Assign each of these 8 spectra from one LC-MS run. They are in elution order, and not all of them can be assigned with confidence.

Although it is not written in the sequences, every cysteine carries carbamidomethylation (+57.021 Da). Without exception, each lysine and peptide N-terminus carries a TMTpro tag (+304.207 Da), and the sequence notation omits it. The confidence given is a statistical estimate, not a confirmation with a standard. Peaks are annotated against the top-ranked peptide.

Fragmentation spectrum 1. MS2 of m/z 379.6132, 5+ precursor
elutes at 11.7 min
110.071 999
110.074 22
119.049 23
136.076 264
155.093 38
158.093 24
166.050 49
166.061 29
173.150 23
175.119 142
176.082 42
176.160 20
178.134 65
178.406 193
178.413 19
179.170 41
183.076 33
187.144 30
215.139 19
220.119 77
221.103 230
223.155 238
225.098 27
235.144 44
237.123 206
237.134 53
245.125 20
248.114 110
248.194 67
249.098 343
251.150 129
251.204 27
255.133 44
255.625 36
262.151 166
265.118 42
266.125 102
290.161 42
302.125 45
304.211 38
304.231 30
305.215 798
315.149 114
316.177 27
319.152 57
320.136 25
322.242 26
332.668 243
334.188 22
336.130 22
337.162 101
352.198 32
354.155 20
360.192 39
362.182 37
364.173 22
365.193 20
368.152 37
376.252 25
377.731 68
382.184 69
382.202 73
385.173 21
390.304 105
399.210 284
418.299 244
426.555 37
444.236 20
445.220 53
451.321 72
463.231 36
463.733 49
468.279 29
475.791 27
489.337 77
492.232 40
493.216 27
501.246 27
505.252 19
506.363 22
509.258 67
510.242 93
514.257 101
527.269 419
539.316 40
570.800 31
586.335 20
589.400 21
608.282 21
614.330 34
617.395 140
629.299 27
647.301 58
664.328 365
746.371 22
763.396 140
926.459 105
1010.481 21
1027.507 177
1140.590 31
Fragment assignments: 175.119 (y1 +R) | 262.151 (y2 +S) | 399.210 (y3 +H) | 527.269 (y4 +Q) | 664.328 (y5 +H) | 332.668 (y5++) | 763.396 (y6 +V) | 382.202 (y6++) | 926.459 (y7 +Y) | 463.733 (y7++) | 1027.507 (y8 +T) | 514.257 (y8++) | 1140.590 (y9 +I) | 570.800 (y9++) | 426.555 (y10+++ +H) | 418.299 (b1 +L) | 489.337 (b2 +A) | 617.395 (b3 +Q) | 377.731 (b4++ +H) | 158.093 (y1-NH3) | 245.125 (y2-NH3) | 382.184 (y3-NH3) | 509.258 (y4-H2O) | 510.242 (y4-NH3) | 255.625 (y4-NH3++) | 647.301 (y5-NH3) | 746.371 (y6-NH3) | 1010.481 (y8-NH3) | 505.252 (y8-H2O++) | 475.791 (b6-H2O++) | 390.304 (a1) | 589.400 (a3) | 187.144 (internal IT-CO) | 215.139 (internal IT) | 223.155 (internal HI-CO) | 225.098 (internal HS) | 237.123 (internal TY-CO) | 237.134 (internal VH) | 251.150 (internal HI) | 265.118 (internal TY) | 266.125 (internal QH) | 334.188 (internal HIT-H2O) | 337.162 (internal AQH) | 352.198 (internal HIT) | 365.193 (internal VHQ) | 501.246 (internal TYVH) | 110.071 (Imm-H) | 136.076 (Imm-Y) | 305.215 (whole tag)
Candidate: LAQHITYVHQHSR
Certainty: near certain

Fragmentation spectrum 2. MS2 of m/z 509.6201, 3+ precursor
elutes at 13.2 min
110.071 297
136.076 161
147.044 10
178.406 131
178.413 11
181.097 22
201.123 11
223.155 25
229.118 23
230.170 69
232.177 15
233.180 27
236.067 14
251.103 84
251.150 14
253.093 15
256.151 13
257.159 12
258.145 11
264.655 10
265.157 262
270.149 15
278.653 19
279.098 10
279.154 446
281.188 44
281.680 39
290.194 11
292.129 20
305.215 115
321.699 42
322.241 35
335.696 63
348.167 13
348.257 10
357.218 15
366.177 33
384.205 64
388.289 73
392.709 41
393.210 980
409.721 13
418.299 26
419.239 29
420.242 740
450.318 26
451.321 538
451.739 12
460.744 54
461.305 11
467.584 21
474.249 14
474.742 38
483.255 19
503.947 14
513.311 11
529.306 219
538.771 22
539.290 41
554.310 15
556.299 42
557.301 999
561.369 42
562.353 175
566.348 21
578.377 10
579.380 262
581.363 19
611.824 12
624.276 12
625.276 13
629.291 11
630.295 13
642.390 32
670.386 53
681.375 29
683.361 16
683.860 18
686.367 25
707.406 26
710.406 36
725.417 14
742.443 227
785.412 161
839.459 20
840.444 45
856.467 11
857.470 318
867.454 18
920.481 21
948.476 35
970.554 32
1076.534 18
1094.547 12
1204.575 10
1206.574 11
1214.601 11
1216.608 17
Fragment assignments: 451.321 (y1 +K) | 579.380 (y2 +Q) | 290.194 (y2++) | 742.443 (y3 +Y) | 857.470 (y4 +D) | 970.554 (y5 +I) | 554.310 (y6++ +H) | 420.242 (b1 +D) | 557.301 (b2 +H) | 279.154 (b2++) | 670.386 (b3 +I) | 335.696 (b3++) | 785.412 (b4 +D) | 393.210 (b4++) | 948.476 (b5 +Y) | 474.742 (b5++) | 1076.534 (b6 +Q) | 538.771 (b6++) | 561.369 (y2-H2O) | 562.353 (y2-NH3) | 281.680 (y2-NH3++) | 725.417 (y3-NH3) | 839.459 (y4-H2O) | 840.444 (y4-NH3) | 539.290 (b2-H2O) | 270.149 (b2-H2O++) | 384.205 (b4-H2O++) | 529.306 (a2) | 642.390 (a3) | 920.481 (a5) | 503.947 (p-NH3+++) | 201.123 (internal ID-CO) | 223.155 (internal HI-CO) | 229.118 (internal ID) | 251.103 (internal DY-CO) | 251.150 (internal HI) | 279.098 (internal DY) | 292.129 (internal YQ) | 366.177 (internal HID) | 110.071 (Imm-H) | 136.076 (Imm-Y) | 305.215 (whole tag)
Candidate: DHIDYQK
Certainty: near certain

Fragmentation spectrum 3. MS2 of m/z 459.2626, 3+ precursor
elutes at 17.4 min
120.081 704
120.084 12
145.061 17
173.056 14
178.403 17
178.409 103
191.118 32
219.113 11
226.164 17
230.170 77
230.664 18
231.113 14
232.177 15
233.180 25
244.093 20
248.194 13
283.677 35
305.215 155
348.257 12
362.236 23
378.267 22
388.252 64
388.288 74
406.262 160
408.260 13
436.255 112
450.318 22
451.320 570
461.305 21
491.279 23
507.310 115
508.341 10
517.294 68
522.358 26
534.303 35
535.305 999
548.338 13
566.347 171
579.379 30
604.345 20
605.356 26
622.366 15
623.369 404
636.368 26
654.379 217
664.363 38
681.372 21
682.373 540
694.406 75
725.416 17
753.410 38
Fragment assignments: 451.320 (y1 +K) | 226.164 (y1++) | 566.347 (y2 +D) | 283.677 (y2++) | 623.369 (y3 +G) | 694.406 (y4 +A) | 406.262 (b1 +T) | 535.305 (b2 +E) | 682.373 (b3 +F) | 753.410 (b4 +A) | 548.338 (y2-H2O) | 605.356 (y3-H2O) | 517.294 (b2-H2O) | 664.363 (b3-H2O) | 378.267 (a1) | 507.310 (a2) | 654.379 (a3) | 725.416 (a4) | 145.061 (internal GD-CO) | 173.056 (internal GD) | 191.118 (internal FA-CO) | 219.113 (internal FA) | 244.093 (internal AGD) | 120.081 (Imm-F) | 305.215 (whole tag)
Candidate: TEFAGDK
Certainty: near certain

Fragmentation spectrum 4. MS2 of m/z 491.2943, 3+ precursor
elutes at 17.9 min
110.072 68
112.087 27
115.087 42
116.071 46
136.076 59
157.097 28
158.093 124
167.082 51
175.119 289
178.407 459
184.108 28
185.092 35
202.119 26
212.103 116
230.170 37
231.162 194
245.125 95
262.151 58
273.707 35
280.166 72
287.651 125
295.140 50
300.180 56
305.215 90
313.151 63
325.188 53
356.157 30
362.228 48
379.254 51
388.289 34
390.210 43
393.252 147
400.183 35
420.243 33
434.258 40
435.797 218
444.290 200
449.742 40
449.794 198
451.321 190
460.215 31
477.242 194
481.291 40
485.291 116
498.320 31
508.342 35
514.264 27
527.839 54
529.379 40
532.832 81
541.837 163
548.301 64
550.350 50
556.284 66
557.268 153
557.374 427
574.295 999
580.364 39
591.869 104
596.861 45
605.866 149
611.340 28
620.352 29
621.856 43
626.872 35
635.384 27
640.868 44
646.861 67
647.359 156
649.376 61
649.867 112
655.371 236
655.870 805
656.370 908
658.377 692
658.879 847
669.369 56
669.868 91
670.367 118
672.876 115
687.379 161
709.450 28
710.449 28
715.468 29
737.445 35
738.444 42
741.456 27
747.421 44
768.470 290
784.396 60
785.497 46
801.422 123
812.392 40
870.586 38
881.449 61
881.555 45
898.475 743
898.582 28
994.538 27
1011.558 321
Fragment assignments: 175.119 (y1 +R) | 262.151 (y2 +S) | 390.210 (y3 +Q) | 477.242 (y4 +S) | 574.295 (y5 +P) | 287.651 (y5++) | 687.379 (y6 +L) | 801.422 (y7 +N) | 898.475 (y8 +P) | 449.742 (y8++) | 1011.558 (y9 +L) | 231.162 (b1++ +R) | 785.497 (b4 +LPN) | 393.252 (b4++) | 898.582 (b5 +L) | 449.794 (b5++) | 498.320 (b6++ +P) | 541.837 (b7++ +S) | 605.866 (b8++ +Q) | 649.376 (b9++ +S) | 158.093 (y1-NH3) | 245.125 (y2-NH3) | 460.215 (y4-NH3) | 556.284 (y5-H2O) | 557.268 (y5-NH3) | 669.369 (y6-H2O) | 784.396 (y7-NH3) | 881.449 (y8-NH3) | 994.538 (y9-NH3) | 557.374 (b2-NH3) | 768.470 (b4-NH3) | 881.555 (b5-NH3) | 532.832 (b7-H2O++) | 596.861 (b8-H2O++) | 640.868 (b9-NH3++) | 870.586 (a5) | 485.291 (p-H2O+++) | 157.097 (internal PS-CO) | 167.082 (internal PS-H2O) | 184.108 (internal PN-CO) | 185.092 (internal PS) | 212.103 (internal PN) | 295.140 (internal PSQ-H2O) | 313.151 (internal PSQ) | 325.188 (internal LPN) | 400.183 (internal PSQS) | 112.087 (Imm-R-NH3) | 305.215 (whole tag)
Candidate: RLPNLPSQSR
Certainty: near certain

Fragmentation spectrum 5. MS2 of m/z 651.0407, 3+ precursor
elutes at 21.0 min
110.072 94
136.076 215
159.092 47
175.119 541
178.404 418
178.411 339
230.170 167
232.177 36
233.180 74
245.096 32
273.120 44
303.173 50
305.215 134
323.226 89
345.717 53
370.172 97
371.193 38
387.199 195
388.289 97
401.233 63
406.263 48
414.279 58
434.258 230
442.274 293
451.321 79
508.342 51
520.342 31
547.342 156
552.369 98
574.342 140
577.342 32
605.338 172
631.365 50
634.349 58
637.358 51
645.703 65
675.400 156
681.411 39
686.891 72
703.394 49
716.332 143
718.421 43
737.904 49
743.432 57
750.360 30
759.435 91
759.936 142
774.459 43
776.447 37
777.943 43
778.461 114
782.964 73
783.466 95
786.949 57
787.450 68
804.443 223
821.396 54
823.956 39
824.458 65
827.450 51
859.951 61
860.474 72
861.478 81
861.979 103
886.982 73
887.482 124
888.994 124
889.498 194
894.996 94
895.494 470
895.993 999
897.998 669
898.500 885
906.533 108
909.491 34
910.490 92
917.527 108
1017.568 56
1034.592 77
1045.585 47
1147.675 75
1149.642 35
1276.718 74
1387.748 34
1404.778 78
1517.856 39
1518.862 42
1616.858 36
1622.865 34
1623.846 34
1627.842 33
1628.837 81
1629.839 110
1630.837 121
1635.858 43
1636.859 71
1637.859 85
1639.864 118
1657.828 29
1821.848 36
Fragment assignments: 175.119 (y1 +R) | 387.199 (y3 +PD) | 906.533 (y5 +SK) | 1034.592 (y6 +Q) | 1147.675 (y7 +L) | 574.342 (y7++) | 1276.718 (y8 +E) | 1404.778 (y9 +Q) | 1517.856 (y10 +I) | 759.435 (y10++) | 434.258 (b1 +E) | 547.342 (b2 +I) | 675.400 (b3 +Q) | 804.443 (b4 +E) | 917.527 (b5 +L) | 1045.585 (b6 +Q) | 782.964 (b8++ +SK) | 273.120 (y2-NH3) | 370.172 (y3-NH3) | 1017.568 (y6-NH3) | 1387.748 (y9-NH3) | 406.263 (a1) | 776.447 (a4) | 371.193 (internal IQE) | 305.215 (whole tag) | 759.936 (y10++ isotope) | 783.466 (b8++ isotope) | 1518.862 (y10 isotope)
Candidate: EIQELQSKPDR
Certainty: near certain

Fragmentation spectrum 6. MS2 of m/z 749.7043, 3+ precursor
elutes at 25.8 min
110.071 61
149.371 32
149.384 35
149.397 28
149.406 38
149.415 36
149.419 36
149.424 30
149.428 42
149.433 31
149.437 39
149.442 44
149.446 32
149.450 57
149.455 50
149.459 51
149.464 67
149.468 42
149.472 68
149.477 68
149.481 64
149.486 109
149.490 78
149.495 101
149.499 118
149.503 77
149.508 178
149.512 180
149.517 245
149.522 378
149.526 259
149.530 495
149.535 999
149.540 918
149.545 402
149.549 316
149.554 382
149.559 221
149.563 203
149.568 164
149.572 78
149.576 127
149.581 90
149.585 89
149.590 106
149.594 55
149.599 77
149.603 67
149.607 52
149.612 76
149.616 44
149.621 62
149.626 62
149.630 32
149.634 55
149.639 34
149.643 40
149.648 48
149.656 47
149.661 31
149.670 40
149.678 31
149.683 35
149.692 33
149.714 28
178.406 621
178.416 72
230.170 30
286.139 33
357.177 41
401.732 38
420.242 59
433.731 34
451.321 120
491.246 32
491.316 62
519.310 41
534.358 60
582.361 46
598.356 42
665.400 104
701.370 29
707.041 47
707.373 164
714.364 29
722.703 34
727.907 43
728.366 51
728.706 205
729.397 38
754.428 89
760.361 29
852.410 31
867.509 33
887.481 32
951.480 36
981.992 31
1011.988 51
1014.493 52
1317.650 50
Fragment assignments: 451.321 (y1 +K) | 582.361 (y2 +M) | 729.397 (y3 +M[Oxidation]) | 433.731 (y4++ +H) | 491.246 (y5++ +D) | 420.242 (b1 +D) | 519.310 (b2 +V) | 852.410 (b5 +M[Oxidation]EG) | 951.480 (b6 +V) | 665.400 (y3-CH4SO) | 401.732 (y4-CH4SO++) | 887.481 (b6-CH4SO) | 1317.650 (b10-CH4SO) | 491.316 (a2) | 728.366 (p-CH4SO+++) | 110.071 (Imm-H)
Candidate: DVM[Oxidation]EGVTVDDHM[Oxidation]MK
Certainty: toss-up
Competing matches: DVM[Oxidation]EGVTVDDHMM[Oxidation]K (toss-up)
The peaks do not settle the modification site.

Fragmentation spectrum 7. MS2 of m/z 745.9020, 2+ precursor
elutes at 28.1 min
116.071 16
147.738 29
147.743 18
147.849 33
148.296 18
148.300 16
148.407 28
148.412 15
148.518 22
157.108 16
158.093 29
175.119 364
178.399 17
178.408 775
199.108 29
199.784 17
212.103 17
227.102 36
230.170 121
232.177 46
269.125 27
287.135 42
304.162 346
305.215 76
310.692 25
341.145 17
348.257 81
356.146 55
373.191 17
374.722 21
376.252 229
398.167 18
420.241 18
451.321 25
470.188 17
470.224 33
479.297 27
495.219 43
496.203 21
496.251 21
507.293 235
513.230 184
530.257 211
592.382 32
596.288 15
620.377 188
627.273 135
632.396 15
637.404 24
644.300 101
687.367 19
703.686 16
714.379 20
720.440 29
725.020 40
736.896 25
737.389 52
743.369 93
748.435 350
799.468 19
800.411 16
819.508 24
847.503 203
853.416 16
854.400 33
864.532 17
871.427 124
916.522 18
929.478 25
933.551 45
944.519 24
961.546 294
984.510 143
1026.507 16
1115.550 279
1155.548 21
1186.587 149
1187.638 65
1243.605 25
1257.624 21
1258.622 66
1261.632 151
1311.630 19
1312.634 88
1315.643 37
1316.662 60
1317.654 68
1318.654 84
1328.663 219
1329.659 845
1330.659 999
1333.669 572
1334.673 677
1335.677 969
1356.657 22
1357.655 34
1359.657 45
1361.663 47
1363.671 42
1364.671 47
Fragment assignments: 175.119 (y1 +R) | 304.162 (y2 +E) | 530.257 (y4 +PE) | 644.300 (y5 +N) | 743.369 (y6 +V) | 871.427 (y7 +Q) | 984.510 (y8 +L) | 1115.550 (y9 +M) | 376.252 (b1 +A) | 507.293 (b2 +M) | 620.377 (b3 +L) | 748.435 (b4 +Q) | 847.503 (b5 +V) | 961.546 (b6 +N) | 1187.638 (b8 +PE) | 157.108 (y1-H2O) | 158.093 (y1-NH3) | 287.135 (y2-NH3) | 513.230 (y4-NH3) | 627.273 (y5-NH3) | 853.416 (y7-H2O) | 854.400 (y7-NH3) | 944.519 (b6-NH3) | 348.257 (a1) | 479.297 (a2) | 592.382 (a3) | 720.440 (a4) | 819.508 (a5) | 933.551 (a6) | 736.896 (p-H2O++) | 737.389 (p-NH3++) | 341.145 (internal NPE) | 356.146 (internal PEE) | 373.191 (internal MLQ) | 470.188 (internal NPEE) | 305.215 (whole tag)
Candidate: AMLQVNPEER
Certainty: near certain

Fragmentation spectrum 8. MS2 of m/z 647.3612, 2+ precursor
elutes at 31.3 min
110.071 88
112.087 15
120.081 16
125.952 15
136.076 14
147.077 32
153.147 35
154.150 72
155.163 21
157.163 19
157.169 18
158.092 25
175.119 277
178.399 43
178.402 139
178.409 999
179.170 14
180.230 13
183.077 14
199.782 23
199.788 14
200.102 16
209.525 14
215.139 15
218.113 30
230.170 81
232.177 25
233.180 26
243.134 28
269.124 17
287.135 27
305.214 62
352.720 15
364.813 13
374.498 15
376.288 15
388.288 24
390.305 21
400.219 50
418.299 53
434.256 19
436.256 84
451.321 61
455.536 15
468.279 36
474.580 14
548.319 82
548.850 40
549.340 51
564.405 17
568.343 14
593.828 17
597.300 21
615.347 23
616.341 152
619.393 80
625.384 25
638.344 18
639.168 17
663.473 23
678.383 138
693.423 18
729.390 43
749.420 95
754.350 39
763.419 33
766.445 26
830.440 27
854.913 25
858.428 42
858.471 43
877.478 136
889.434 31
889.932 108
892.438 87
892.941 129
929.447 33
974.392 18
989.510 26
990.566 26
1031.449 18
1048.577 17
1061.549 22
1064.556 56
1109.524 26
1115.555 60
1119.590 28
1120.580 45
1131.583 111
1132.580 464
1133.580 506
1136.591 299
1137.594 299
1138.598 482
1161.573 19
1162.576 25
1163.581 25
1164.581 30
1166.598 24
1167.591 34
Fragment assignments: 175.119 (y1 +R) | 616.341 (y5) | 858.471 (y7 +LE) | 436.256 (b1 +M) | 549.340 (b2 +L) | 678.383 (b3 +E) | 749.420 (b4 +A) | 877.478 (b5 +Q) | 990.566 (b6 +L) | 158.092 (y1-NH3) | 287.135 (y2-NH3) | 400.219 (y3-NH3) | 112.087 (Imm-R-NH3) | 305.214 (whole tag)
Candidate: MLEAQLER
Certainty: near certain

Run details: The sample material stems from Homo sapiens. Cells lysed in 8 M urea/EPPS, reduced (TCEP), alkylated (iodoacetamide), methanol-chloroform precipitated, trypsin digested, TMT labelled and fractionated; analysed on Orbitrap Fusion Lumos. Enzyme: trypsin. The instrument in this experiment was Orbitrap Fusion Lumos; ions were fragmented by HCD.